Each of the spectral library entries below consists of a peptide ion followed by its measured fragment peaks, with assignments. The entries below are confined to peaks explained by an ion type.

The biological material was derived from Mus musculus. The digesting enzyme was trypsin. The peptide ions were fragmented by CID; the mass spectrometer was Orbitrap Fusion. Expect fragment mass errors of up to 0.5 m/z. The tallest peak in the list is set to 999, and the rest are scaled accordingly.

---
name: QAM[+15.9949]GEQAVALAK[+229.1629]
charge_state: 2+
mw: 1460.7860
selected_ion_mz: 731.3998
mzs: [722.60,631.56,447.49,560.46,376.46,715.30,814.35,885.38,929.92,632.60,801.55,831.30,1015.44,1086.39,561.43,716.35,448.50,516.25,902.34,377.35,815.49,1087.37,330.25,1016.50,886.46,533.30,802.59,832.34,661.29,903.35,517.29]
intensities: [999,602,449,361,281,240,173,134,119,114,109,103,98,93,74,67,64,61,56,52,51,50,49,45,41,39,39,38,37,27,13]
assignment: ["prec-18^2","y4","y2","y3","y1","b7-17","b8-17","b9-17","y7","y4 isotope","y6","b8","b10","b11","y3 isotope","b7-17 isotope","y2 isotope","b5-17","b9","y1 isotope","b8-17 isotope","b11 isotope","b3-17","b10 isotope","b9-17 isotope","b5","y6 isotope","b8 isotope","b6","b9 isotope","b5-17 isotope"]
Reliability: 0.99

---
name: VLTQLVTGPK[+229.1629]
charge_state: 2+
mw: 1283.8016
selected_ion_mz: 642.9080
mzs: [530.39,631.40,473.46,634.04,730.44,812.46,654.47,737.48,755.45,555.41,531.36,632.41,794.43,536.86,738.54,813.49,474.49,731.48,756.48,795.54,636.47,843.51,655.49,556.44,376.38,844.53,593.57]
intensities: [999,939,855,430,379,350,350,337,289,266,206,196,168,144,143,143,130,106,99,88,85,81,80,64,40,32,23]
assignment: ["y3","y4","y2","prec-18^2","y5","b8","b6","b7-18","b7","b5","y3 isotope","y4 isotope","b8-18","y8^2","b7-18 isotope","b8 isotope","y2 isotope","y5 isotope","b7 isotope","b8-18 isotope","b6-18","y6","b6 isotope","b5 isotope","y1","y6 isotope","y9^2"]
Reliability: 0.99

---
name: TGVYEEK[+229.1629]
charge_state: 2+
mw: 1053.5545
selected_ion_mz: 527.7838
mzs: [505.44,797.44,634.41,376.46,399.50,519.01,258.35,798.48,449.05,550.27,421.27,506.64,635.40,679.31,532.34,377.49,661.41,551.23,422.32,680.33,487.39,533.45,616.46,477.50,662.47,651.31,159.19,896.52,779.40,897.40,488.41,780.54]
intensities: [999,799,788,617,448,410,319,292,252,247,232,215,196,161,112,92,83,81,58,51,46,41,36,34,29,28,27,24,24,17,15,12]
assignment: ["y2","y4","y3","y1","y4^2","prec-18^2","b3","y4 isotope","y5^2","b5","b4","y2 isotope","y3 isotope","b6","b5-18","y1 isotope","b6-18","b5 isotope","b4 isotope","b6 isotope","y2-18","b5-18 isotope","y3-18","y6^2","b6-18 isotope","a6","b2","y5","y4-18","y5 isotope","y2-18 isotope","y4-18 isotope"]
Reliability: 0.99

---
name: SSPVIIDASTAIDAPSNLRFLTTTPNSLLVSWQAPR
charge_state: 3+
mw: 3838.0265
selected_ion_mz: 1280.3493
mzs: [1250.16,1342.91,1399.36,1678.81,1621.98,1368.58,1367.58,1528.91,1564.81,1485.44,744.37,1285.33,1548.50,1044.39,1469.54,1468.57,745.38,1784.84,843.44,1539.81,1341.55,1024.60,1442.75,956.43,1236.71,1735.17,1749.10,1042.54,765.43,953.47,657.36,844.48,1025.54,1069.60]
intensities: [999,654,543,491,333,327,325,282,280,239,211,203,155,151,146,146,131,129,110,104,98,92,82,77,75,69,65,59,54,47,45,42,41,34]
assignment: ["y22^2","y24^2","y25^2","y31^2","y30^2","y12 isotope","y12","y28^2","y29^2","y27^2","y6","b25^2 or y23^2","b30^2","y18^2","y13 isotope","y13","y6 isotope","y33^2 or b34^2","y7","b30-17^2 or b30-18^2","b14","b11-18","b28^2","y8","b24^2","y32^2","b33^2","b11","b8-18","b10-18","y5","y7 isotope","b11-18 isotope","y9"]
Reliability: 0.99

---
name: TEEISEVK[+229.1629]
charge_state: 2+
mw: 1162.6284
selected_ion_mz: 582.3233
mzs: [376.49,475.45,691.44,573.62,788.39,689.24,473.37,467.58,360.28,604.45,671.34,560.28,789.51,804.52,377.42,692.53,770.39,476.47,690.32,542.25,474.35,805.54,760.37,605.53,771.42,672.35,361.28,661.40]
intensities: [999,800,669,471,439,344,326,262,244,240,204,176,164,162,145,142,141,140,104,63,60,57,51,49,44,39,33,26]
assignment: ["y1","y2","y4","prec-18^2","b7","b6","b4","y6^2","b3","y3","b6-18","b5","b7 isotope","y5","y1 isotope","y4 isotope","b7-18","y2 isotope","b6 isotope","b5-18","b4 isotope","y5 isotope","a7","y3 isotope","b7-18 isotope","b6-18 isotope","b3 isotope","a6"]
Reliability: 0.99